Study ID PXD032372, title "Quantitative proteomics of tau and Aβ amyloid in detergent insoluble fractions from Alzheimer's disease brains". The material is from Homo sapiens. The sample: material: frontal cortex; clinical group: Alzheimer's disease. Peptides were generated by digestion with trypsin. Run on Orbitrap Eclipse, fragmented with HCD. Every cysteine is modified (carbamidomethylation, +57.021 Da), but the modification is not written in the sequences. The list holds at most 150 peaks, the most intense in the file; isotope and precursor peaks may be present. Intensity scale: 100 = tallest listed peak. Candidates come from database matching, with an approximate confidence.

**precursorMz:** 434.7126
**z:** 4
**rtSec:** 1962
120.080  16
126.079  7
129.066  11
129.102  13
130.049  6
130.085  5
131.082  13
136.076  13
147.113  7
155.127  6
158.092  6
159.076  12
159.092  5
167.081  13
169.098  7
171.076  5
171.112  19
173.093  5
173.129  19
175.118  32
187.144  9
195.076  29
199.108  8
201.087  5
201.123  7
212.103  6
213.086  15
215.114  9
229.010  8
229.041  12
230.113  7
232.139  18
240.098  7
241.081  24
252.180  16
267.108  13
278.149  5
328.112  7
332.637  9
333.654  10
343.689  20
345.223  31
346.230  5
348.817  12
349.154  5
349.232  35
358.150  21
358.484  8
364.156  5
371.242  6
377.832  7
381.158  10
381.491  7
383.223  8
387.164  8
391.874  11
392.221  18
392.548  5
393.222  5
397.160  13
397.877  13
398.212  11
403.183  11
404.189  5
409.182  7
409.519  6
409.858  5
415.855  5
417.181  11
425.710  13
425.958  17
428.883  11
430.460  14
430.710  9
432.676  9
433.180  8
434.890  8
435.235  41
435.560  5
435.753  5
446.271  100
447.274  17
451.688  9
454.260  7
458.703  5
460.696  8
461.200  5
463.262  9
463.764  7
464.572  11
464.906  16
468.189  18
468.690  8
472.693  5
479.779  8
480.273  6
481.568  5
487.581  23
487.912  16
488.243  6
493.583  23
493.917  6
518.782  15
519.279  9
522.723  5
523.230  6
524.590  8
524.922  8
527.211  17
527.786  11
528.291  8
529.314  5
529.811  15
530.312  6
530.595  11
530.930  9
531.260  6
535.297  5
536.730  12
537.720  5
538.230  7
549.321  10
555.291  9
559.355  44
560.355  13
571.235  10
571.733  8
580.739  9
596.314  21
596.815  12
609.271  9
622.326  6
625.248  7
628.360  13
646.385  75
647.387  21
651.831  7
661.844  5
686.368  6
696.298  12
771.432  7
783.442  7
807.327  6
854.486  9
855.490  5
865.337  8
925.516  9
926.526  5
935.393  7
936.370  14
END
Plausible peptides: {"QESAEHEAAHSLTLGR": "99%"}
Modifications: none | Calculated mass: 1734.8285 Da | Bond coverage: 13 of 15 | Source protein: Spectrin beta chain, non-erythrocytic 4 (SPTBN4, Q9H254) | Position in protein: 2270-2285 | Organism: Homo sapiens | Neutral mass: 1734.821 Da
Assignments: 175.118 (y1) | 232.139 (y2) | 345.223 (y3) | 446.271 (y4) | 559.355 (y5) | 646.385 (y6) | 783.442 (y7) | 392.221 (y7²⁺) | 854.486 (y8) | 925.516 (y9) | 463.262 (y9²⁺) | 527.786 (y10²⁺) | 596.314 (y11²⁺) | 397.877 (y11³⁺) | 464.572 (y13³⁺) | 493.583 (y14³⁺) | 364.156 (b10³⁺) | 158.092 (y1-NH3) | 215.114 (y2-NH3) | 383.223 (y7-H2O²⁺) | 454.260 (y9-H2O²⁺) | 518.782 (y10-H2O²⁺) | 651.831 (y12-H2O²⁺) | 240.098 (b2-H2O) | 241.081 (b2-NH3) | 328.112 (b3-NH3) | 527.211 (b5-H2O) | 332.637 (b6-H2O²⁺) | 397.160 (b7-H2O²⁺) | 865.337 (b8-NH3) | 432.676 (b8-H2O²⁺) | 935.393 (b9-H2O) | 936.370 (b9-NH3) | 468.189 (b9-H2O²⁺) | 536.730 (b10-H2O²⁺) | 580.739 (b11-NH3²⁺) | 230.113 (a2) | 430.460 (parent-NH3⁴⁺) | 131.082 (int SA-CO) | 159.076 (int SA) | 171.112 (int LG) | 173.093 (int AE-CO) | 173.129 (int SL-CO) | 201.087 (int AE) | 201.123 (int SL) | 267.108 (int EH) | 409.182 (int HEAA) | 346.230 (y3 isotope) | 398.212 (y11³⁺ isotope) | 430.710 (parent-NH3⁴⁺ isotope) | 433.180 (b8-H2O²⁺ isotope) | 447.274 (y4 isotope) | 463.764 (y9²⁺ isotope) | 464.906 (y13³⁺ isotope) | 468.690 (b9-H2O²⁺ isotope) | 493.917 (y14³⁺ isotope) | 519.279 (y10-H2O²⁺ isotope) | 528.291 (y10²⁺ isotope) | 560.355 (y5 isotope) | 596.815 (y11²⁺ isotope) | 647.387 (y6 isotope) | 855.490 (y8 isotope) | 926.526 (y9 isotope)